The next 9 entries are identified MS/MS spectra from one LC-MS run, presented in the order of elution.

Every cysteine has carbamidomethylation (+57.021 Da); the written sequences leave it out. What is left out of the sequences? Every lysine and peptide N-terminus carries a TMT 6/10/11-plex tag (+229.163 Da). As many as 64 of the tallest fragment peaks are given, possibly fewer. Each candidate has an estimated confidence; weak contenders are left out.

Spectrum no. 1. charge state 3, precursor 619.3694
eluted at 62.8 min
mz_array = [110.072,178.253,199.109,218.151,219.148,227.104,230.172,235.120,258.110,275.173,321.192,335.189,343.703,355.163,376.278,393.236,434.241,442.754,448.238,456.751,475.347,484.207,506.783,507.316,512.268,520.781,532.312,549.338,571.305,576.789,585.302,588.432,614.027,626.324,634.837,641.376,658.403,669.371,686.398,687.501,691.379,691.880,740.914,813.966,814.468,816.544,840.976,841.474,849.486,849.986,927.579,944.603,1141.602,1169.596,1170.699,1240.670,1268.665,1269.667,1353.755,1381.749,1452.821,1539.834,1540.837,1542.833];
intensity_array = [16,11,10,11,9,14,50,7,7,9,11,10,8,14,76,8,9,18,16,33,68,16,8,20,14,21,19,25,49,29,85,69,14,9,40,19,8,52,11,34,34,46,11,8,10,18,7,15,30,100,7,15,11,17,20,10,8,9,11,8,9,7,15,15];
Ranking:
#1 YRHPEQEVLVK - 99%
Peak assignments: {"immonium H": 110.07, "internal PE-CO": 199.11, "internal PE": 227.10, "tag ion": 230.17, "internal HP": 235.12, "internal EQ": 258.11, "b2++": 275.17, "b3-NH3++": 335.19, "b3++": 343.70, "internal PEQ": 355.16, "y1": 376.28, "b1": 393.24, "b5-NH3++": 448.24, "b5++": 456.75, "y2": 475.35, "internal PEQE": 484.21, "b6-NH3++": 512.27, "b6++": 520.78, "b2-NH3": 532.31, "b2": 549.34, "b7-NH3++": 576.79, "b7++": 585.30, "y3": 588.43, "b8-NH3++": 626.32, "b8++": 634.84, "a3": 658.40, "b3-NH3": 669.37, "b3": 686.40, "y4": 687.50, "b9++": 691.38, "b9++ isotope": 691.88, "b10++": 740.91, "y5": 816.54, "y6-NH3": 927.58, "y6": 944.60, "a7": 1141.60, "b7": 1169.60, "y8": 1170.70, "a8": 1240.67, "b8": 1268.67, "b8 isotope": 1269.67, "a9": 1353.76, "b9": 1381.75}

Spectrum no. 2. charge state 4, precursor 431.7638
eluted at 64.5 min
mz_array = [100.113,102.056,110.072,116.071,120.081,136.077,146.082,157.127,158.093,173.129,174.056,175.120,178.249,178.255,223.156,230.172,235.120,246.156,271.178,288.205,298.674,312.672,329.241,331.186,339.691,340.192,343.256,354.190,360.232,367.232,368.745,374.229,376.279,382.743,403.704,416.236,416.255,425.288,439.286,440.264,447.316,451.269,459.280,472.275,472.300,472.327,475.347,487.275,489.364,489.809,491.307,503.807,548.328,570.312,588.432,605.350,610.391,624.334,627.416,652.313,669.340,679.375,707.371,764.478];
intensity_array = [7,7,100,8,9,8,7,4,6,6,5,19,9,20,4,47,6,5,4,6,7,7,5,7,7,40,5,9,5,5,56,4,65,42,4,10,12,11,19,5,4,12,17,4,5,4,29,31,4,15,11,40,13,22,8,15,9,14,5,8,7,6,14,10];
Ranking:
#1 RIQHIELGGDK - 99%
Peak assignments: {"immonium E": 102.06, "immonium H": 110.07, "tag ion": 230.17, "y2++": 246.16, "b4-NH3++": 374.23, "y1": 376.28, "b4++": 382.74, "b5++": 439.29, "y7-NH3++": 472.28, "y2": 491.31, "b6++": 503.81, "y3": 548.33, "y4": 605.35, "b3-NH3": 610.39, "b3": 627.42, "b4": 764.48}

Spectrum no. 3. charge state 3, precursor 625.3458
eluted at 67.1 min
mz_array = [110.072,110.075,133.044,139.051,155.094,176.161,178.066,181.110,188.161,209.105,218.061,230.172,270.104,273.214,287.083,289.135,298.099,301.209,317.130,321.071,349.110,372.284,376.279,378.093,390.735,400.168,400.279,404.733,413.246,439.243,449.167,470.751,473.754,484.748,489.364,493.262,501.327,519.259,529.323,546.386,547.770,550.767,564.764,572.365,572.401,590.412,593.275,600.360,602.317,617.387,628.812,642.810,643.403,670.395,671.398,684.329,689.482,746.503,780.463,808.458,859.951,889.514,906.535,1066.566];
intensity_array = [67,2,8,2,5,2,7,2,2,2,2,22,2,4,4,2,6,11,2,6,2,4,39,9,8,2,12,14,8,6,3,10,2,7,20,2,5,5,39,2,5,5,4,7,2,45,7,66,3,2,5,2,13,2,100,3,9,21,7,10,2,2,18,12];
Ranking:
#1 AVEAAHCCGVTIK - 99%
Peak assignments: {"immonium H": 110.07, "immonium C(cam)": 133.04, "internal AH-CO": 181.11, "internal AH": 209.11, "internal CG": 218.06, "tag ion": 230.17, "internal HC-CO": 270.10, "a1": 273.21, "internal HC": 298.10, "b1": 301.21, "internal CGV": 317.13, "internal CC": 321.07, "a2": 372.28, "y1": 376.28, "internal CCG": 378.09, "b2": 400.28, "b6++": 404.73, "b7++": 484.75, "y2": 489.36, "a3": 501.33, "b3": 529.32, "b8++": 564.76, "a4": 572.37, "y3-H2O": 572.40, "y3": 590.41, "b9++": 593.28, "b4": 600.36, "y8++": 602.32, "b10++": 642.81, "a5": 643.40, "b5": 671.40, "b11-H2O++": 684.33, "y4": 689.48, "y5": 746.50, "a6": 780.46, "b6": 808.46, "y6-NH3": 889.51, "y6": 906.54, "y7": 1066.57}

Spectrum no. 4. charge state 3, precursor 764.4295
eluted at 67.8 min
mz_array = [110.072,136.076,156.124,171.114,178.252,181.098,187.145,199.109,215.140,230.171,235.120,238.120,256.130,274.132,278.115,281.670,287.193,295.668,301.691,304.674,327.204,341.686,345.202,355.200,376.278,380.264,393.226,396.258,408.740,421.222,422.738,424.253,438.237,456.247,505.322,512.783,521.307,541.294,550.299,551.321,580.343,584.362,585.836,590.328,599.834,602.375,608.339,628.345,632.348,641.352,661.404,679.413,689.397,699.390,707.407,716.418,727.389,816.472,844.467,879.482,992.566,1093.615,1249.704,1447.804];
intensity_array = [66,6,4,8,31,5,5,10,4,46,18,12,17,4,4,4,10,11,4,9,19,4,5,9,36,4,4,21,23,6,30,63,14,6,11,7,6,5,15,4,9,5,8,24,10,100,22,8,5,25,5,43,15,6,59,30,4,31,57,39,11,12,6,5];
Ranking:
#1 GHPSVHPTGVTIYNPEK - 99%
Peak assignments: {"immonium H": 110.07, "immonium Y": 136.08, "internal PT-CO": 171.11, "internal PT-H2O": 181.10, "internal TI-CO": 187.15, "internal PT": 199.11, "internal TI": 215.14, "tag ion": 230.17, "internal HP": 235.12, "internal PTG-H2O": 238.12, "internal PTG": 256.13, "internal YN": 278.12, "b1": 287.19, "b4-H2O++": 295.67, "y3++": 301.69, "b4++": 304.67, "b5-H2O++": 345.20, "internal PTGV": 355.20, "y1": 376.28, "a2": 396.26, "internal HPSV": 421.22, "b6++": 422.74, "b2": 424.25, "internal PTGVT": 456.25, "y2": 505.32, "b8-H2O++": 512.78, "b3": 521.31, "b9-H2O++": 541.29, "b9++": 550.30, "a4": 580.34, "y3-H2O": 584.36, "b4-H2O": 590.33, "b10++": 599.83, "y3": 602.38, "b4": 608.34, "b11-H2O++": 641.35, "a5": 679.41, "b5-H2O": 689.40, "y4-NH3": 699.39, "b5": 707.41, "y4": 716.42, "a6": 816.47, "b6": 844.47, "y5": 879.48, "y6": 992.57, "y7": 1093.62, "y9": 1249.70, "y11": 1447.80}

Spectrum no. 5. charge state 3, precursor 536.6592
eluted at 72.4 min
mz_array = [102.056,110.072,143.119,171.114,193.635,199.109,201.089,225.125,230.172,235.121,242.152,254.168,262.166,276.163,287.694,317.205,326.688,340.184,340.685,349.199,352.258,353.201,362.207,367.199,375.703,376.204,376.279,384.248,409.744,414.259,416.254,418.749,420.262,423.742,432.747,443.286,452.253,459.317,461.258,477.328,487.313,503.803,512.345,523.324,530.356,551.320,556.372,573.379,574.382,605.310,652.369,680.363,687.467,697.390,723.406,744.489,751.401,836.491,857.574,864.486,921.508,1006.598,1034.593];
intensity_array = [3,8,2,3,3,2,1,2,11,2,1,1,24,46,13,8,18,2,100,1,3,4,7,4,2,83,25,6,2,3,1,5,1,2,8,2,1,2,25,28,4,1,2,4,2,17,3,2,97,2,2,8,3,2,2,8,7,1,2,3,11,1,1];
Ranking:
#1 SPHEALGIPTK - 99%
Peak assignments: {"immonium E": 102.06, "immonium H": 110.07, "internal LG-CO": 143.12, "internal LG": 171.11, "internal PT": 199.11, "internal EA": 201.09, "tag ion": 230.17, "internal PH": 235.12, "internal ALG": 242.15, "b3++": 276.16, "y3++": 287.69, "b1": 317.21, "b4++": 340.69, "b5-H2O++": 367.20, "b5++": 376.20, "y1": 376.28, "b2": 414.26, "b6-H2O++": 423.74, "b6++": 432.75, "b7-H2O++": 452.25, "y2-H2O": 459.32, "b7++": 461.26, "y2": 477.33, "a3": 523.32, "b3": 551.32, "y3-H2O": 556.37, "y3": 574.38, "internal PHEALG": 605.31, "a4": 652.37, "b4": 680.36, "y4": 687.47, "a5": 723.41, "y5": 744.49, "b5": 751.40, "a6": 836.49, "y6": 857.57, "b6": 864.49, "b7": 921.51, "a8": 1006.60, "b8": 1034.59}

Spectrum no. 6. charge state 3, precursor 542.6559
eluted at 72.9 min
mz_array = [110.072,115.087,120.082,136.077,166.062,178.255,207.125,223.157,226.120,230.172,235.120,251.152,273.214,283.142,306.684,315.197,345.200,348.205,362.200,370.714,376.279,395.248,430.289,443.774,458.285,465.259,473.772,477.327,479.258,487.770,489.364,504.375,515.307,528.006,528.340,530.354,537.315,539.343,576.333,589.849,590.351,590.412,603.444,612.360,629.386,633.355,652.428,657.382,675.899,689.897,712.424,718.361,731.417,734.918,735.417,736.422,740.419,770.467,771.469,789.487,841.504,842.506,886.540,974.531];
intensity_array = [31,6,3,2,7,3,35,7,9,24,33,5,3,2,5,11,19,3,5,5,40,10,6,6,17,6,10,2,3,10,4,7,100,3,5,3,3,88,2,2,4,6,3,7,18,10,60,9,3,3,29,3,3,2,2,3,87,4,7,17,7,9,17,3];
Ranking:
#1 DLGPQPHIYK - 99%
Peak assignments: {"immonium H": 110.07, "immonium Y": 136.08, "internal PH-CO": 207.13, "internal HI-CO": 223.16, "internal PQ": 226.12, "tag ion": 230.17, "internal PH": 235.12, "internal HI": 251.15, "internal GPQ": 283.14, "b1": 345.20, "internal PHI": 348.21, "y1": 376.28, "y4++": 395.25, "a2": 430.29, "y5++": 443.77, "b2": 458.29, "b7-NH3++": 479.26, "b7++": 487.77, "b3": 515.31, "y2": 539.34, "y8-NH3++": 576.33, "b4": 612.36, "y3": 652.43, "a5": 712.42, "b5": 740.42, "y4": 789.49, "y5": 886.54, "b7": 974.53}

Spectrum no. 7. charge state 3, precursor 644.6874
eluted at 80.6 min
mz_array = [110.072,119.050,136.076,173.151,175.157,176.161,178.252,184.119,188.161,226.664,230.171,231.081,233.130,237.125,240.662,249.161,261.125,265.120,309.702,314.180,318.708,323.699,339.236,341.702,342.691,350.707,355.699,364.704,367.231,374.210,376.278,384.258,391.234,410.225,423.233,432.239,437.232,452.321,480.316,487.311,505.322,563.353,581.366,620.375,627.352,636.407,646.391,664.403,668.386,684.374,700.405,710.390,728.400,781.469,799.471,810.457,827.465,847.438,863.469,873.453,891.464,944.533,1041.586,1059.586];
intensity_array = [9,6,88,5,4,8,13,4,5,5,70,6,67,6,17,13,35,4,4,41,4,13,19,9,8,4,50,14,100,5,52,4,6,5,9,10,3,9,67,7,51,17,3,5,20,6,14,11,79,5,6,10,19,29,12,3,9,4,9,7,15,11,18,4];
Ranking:
#1 HLM[+15.9949]TYPYIYEK - 99%
Peak assignments: {"immonium H": 110.07, "immonium Y": 136.08, "b1++": 184.12, "tag ion": 230.17, "internal YP-CO": 233.13, "internal TY-CO": 237.13, "b2++": 240.66, "internal YP": 261.13, "internal TY": 265.12, "b3++": 314.18, "a1": 339.24, "b4-H2O++": 355.70, "b4++": 364.70, "b1": 367.23, "internal PYI": 374.21, "y1": 376.28, "y4++": 391.23, "b5-H2O++": 437.23, "a2": 452.32, "b2": 480.32, "y2-H2O": 487.31, "y2": 505.32, "b3-CH4SO": 563.35, "b3": 627.35, "b4-CH4SO": 664.40, "y3": 668.39, "a4": 700.41, "b4-H2O": 710.39, "b4": 728.40, "y4": 781.47, "b5-CH4SO": 827.47, "a5": 863.47, "b5-H2O": 873.45, "b5": 891.46, "y5": 944.53, "y6": 1041.59}

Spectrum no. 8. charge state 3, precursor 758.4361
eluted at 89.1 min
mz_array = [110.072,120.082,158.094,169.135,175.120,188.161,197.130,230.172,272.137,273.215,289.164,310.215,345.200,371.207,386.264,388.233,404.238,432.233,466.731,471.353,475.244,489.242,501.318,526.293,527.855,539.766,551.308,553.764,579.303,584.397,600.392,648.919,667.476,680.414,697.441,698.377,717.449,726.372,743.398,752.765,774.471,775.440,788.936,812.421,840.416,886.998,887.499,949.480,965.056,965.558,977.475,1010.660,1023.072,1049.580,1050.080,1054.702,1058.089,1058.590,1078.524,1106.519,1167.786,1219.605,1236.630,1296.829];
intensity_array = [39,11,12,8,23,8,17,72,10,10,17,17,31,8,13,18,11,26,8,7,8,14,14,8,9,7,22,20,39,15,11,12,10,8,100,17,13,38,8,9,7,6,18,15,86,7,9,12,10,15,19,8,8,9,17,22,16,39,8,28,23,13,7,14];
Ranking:
#1 DSFFNHEIKPVIVGGR - 99%
Peak assignments: {"immonium H": 110.07, "immonium F": 120.08, "y1-NH3": 158.09, "internal PV-CO": 169.14, "y1": 175.12, "internal PV": 197.13, "tag ion": 230.17, "y3-NH3": 272.14, "y3": 289.16, "internal PVI": 310.22, "b1": 345.20, "y4-NH3": 371.21, "y4": 388.23, "a2": 404.24, "b2": 432.23, "internal IK": 471.35, "b6++": 489.24, "y5": 501.32, "y8++": 527.86, "a3": 551.31, "b7++": 553.76, "b3": 579.30, "y9++": 584.40, "y6": 600.39, "y10++": 648.92, "internal IKPV": 667.48, "y7-NH3": 680.41, "y7": 697.44, "a4": 698.38, "y11++": 717.45, "b4": 726.37, "precursor-NH3+++": 752.77, "y12++": 774.47, "b9++": 788.94, "a5": 812.42, "b5": 840.42, "b11++": 887.00, "b11++ isotope": 887.50, "a6": 949.48, "y15++": 965.06, "y15++ isotope": 965.56, "b6": 977.48, "y8": 1054.70, "a7": 1078.52, "b7": 1106.52, "y9": 1167.79, "b8": 1219.61, "y10": 1296.83}

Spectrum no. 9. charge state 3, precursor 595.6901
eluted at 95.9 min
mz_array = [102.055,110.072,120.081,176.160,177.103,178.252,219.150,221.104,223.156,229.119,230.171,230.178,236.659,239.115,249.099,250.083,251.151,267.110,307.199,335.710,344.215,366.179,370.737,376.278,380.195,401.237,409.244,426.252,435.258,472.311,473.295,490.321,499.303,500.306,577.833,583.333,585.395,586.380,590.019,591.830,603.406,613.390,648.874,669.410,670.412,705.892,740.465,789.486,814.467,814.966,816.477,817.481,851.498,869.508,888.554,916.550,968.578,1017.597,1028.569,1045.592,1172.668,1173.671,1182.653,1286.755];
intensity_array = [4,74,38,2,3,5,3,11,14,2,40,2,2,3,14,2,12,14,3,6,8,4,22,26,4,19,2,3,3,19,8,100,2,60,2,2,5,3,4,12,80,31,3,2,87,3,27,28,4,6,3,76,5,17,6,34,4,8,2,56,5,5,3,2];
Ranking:
#1 NGVIGFVEHLNK - 99%
Peak assignments: {"immonium E": 102.06, "immonium H": 110.07, "immonium F": 120.08, "internal HL-CO": 223.16, "internal VE": 229.12, "tag ion": 230.17, "internal EH-CO": 239.12, "internal EH-H2O": 249.10, "internal HL": 251.15, "internal EH": 267.11, "b1": 344.22, "internal VEH": 366.18, "y4++": 370.74, "y1": 376.28, "internal EHL": 380.20, "b2": 401.24, "y5-H2O++": 426.25, "y5++": 435.26, "a3": 472.31, "y2-NH3": 473.30, "y2": 490.32, "b3": 500.31, "y8-H2O++": 577.83, "y3-H2O": 585.40, "y3-NH3": 586.38, "precursor-NH3+++": 590.02, "b9++": 591.83, "y3": 603.41, "b4": 613.39, "b5": 670.41, "y4": 740.47, "a6": 789.49, "b6": 817.48, "y5-H2O": 851.50, "y5": 869.51, "a7": 888.55, "b7": 916.55, "y6": 968.58, "a8": 1017.60, "b8-NH3": 1028.57, "b8": 1045.59, "y8": 1172.67, "y8 isotope": 1173.67, "b9": 1182.65}

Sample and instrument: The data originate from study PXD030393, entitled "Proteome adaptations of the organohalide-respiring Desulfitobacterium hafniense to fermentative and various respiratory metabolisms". Species of origin: Desulfitobacterium hafniense DCB-2. Protease for the digest: trypsin. Instrument: Orbitrap Fusion Lumos (fragmentation by HCD).